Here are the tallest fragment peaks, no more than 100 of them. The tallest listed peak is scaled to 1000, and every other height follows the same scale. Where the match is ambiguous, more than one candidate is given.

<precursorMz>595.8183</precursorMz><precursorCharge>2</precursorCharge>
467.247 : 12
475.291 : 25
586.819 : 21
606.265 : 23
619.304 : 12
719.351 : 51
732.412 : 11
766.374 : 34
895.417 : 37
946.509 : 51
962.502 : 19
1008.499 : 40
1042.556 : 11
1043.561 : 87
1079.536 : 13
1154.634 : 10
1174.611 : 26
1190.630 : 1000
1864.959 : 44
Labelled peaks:
precursor-H2O++: 586.819
y5: 732.412
y7: 946.509
y8: 1043.561
precursor: 1190.630
Match: FPDVEK(hib)LEK (confidence 30%); alternatively FPDVEKLEK(hib) (confidence 10%)

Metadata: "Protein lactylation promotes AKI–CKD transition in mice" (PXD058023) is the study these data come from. Taxon: Mus musculus. Experimental condition: material: kidney. Cleavage enzyme: trypsin. Spectra were acquired on timsTOF Pro. Charge deconvolution was applied to those fragments whose charge was readable.